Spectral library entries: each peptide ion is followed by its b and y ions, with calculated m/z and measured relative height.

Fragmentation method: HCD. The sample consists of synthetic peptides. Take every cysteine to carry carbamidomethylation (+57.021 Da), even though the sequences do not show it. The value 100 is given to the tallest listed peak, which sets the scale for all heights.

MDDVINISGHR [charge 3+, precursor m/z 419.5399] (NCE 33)
```text
{156.5926, 3} "y2 2+"
{175.1190, 66} "y1"
{185.1033, 3} "y3 2+"
{228.6193, 2} "y4 2+"
{247.0747, 12} "b2"
{312.1779, 7} "y2"
{362.1017, 48} "b3"
{369.1993, 36} "y3"
{456.2314, 100} "y4"
{461.1701, 13} "b4"
{569.3154, 37} "y5"
{683.3583, 59} "y6"
{796.4424, 27} "y7"
```

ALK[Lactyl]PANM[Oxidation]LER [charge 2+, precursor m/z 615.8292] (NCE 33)
```text
{175.1190, 11} "y1"
{185.1284, 11} "b2"
{304.1616, 1} "y2"
{385.2445, 27} "b3"
{417.2456, 1} "y3"
{423.7105, 17} "y7 2+"
{482.2973, 1} "b4"
{523.7686, 15} "y8 2+"
{564.2810, 2} "y4"
{678.3239, 5} "y5"
{749.3610, 7} "y6"
{814.4128, 2} "b7"
{846.4138, 100} "y7"
{1046.5299, 8} "y8"
```

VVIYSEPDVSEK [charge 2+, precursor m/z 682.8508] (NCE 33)
```text
{147.1128, 11} "y1"
{199.1441, 100} "b2"
{276.1554, 4} "y2"
{312.2282, 20} "b3"
{337.6714, 1} "y6 2+"
{363.1874, 26} "y3"
{462.2558, 31} "y4"
{475.2915, 1} "b4"
{674.3356, 93} "y6"
{691.3661, 1} "b6"
{803.3781, 14} "y7"
{890.4102, 86} "y8"
{1053.4735, 86} "y9"
{1089.5463, 3} "b10"
{1166.5576, 54} "y10"
{1218.5889, 2} "b11"
{1265.6260, 3} "y11"
```

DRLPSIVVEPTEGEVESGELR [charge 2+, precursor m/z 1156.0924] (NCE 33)
```text
{175.1190, 57} "y1"
{272.1353, 19} "b2"
{288.2030, 52} "y2"
{385.2194, 11} "b3"
{561.2991, 38} "y5"
{781.4567, 15} "b7"
{789.4101, 22} "y7"
{880.5251, 10} "b8"
{975.4742, 24} "y9"
{1009.5677, 44} "b9"
{1098.5790, 100} "y20 2+"
{1302.6172, 62} "y12"
{1431.6598, 21} "y13"
{1522.7748, 17} "b14"
{1530.7281, 16} "y14"
{1629.7966, 22} "y15"
{1926.9655, 14} "y18"
```

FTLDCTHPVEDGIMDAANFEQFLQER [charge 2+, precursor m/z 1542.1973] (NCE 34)
```text
{175.1190, 42} "y1"
{249.1234, 13} "b2"
{304.1616, 17} "y2"
{432.2201, 35} "y3"
{477.2344, 22} "b4"
{545.3042, 19} "y4"
{692.3726, 30} "y5"
{820.4312, 27} "y6"
{875.3716, 56} "b7"
{949.4738, 22} "y7"
{1071.4928, 20} "b9"
{1096.5422, 20} "y8"
{1281.6222, 24} "y10"
{1352.6593, 100} "y11"
{1467.6863, 18} "y12"
{1468.6631, 14} "y25 2+"
{1598.7268, 23} "y13"
{1731.7352, 22} "b15"
{1768.8323, 42} "y15"
```

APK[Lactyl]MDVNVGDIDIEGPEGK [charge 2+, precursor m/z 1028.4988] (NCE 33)
```text
{147.1128, 17} "y1"
{169.0972, 15} "b2"
{204.1343, 27} "y2"
{369.2133, 98} "b3"
{430.2296, 36} "y4"
{487.2511, 100} "y5"
{500.2537, 15} "b4"
{615.2807, 29} "b5"
{616.2937, 52} "y6"
{729.3777, 35} "y7"
{785.3769, 9} "b14 2+"
{828.3920, 8} "b7"
{844.3958, 25} "y16 2+"
{844.4047, 25} "y8"
{957.4888, 19} "y9"
{1129.5371, 58} "y11"
{1228.6056, 20} "y12"
{1342.6486, 27} "y13"
{1556.7439, 17} "y15"
{1687.7843, 18} "y16"
```

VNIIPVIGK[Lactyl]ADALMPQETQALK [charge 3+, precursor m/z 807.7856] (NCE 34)
```text
{147.1128, 7} "y1"
{214.1186, 74} "b2"
{260.1969, 3} "y2"
{327.2027, 70} "b3"
{331.2340, 4} "y3"
{440.2867, 13} "b4"
{457.7507, 26} "y8 2+"
{459.2926, 3} "y4"
{523.2710, 2} "y9 2+"
{537.3395, 1} "b5"
{560.3402, 10} "y5"
{636.4079, 4} "b6"
{689.3828, 8} "y6"
{749.4920, 4} "b7"
{754.4313, 5} "b14 2+"
{817.4414, 7} "y7"
{914.4942, 100} "y8"
{991.5350, 2} "y18 2+"
{1006.6295, 2} "b9"
{1045.5347, 23} "y9"
{1158.6188, 10} "y10"
{1192.6936, 2} "b11"
{1229.6559, 5} "y11"
{1263.7307, 8} "b12"
{1344.6827, 9} "y12"
{1376.8148, 2} "b13"
{1415.7198, 8} "y13"
{1615.8359, 2} "y14"
{1672.8574, 3} "y15"
{1785.9415, 1} "y16"
```

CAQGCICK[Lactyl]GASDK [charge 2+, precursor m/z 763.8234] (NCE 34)
```text
{147.1128, 18} "y1"
{262.1397, 4} "y2"
{349.1718, 13} "y3"
{417.1551, 17} "b4"
{420.2089, 6} "y4"
{477.2303, 28} "y5"
{677.3464, 17} "y6"
{1110.4918, 7} "y9"
{1265.5071, 100} "b11"
```

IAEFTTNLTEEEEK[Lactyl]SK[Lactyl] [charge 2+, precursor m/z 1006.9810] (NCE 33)
```text
{185.1284, 100} "b2"
{314.1711, 61} "b3"
{764.3672, 32} "y5"
{893.4099, 23} "y6"
{1022.4525, 31} "y7"
{1123.5001, 96} "y8"
{1236.5842, 29} "y9"
{1350.6271, 20} "y10"
{1552.7224, 21} "y12"
```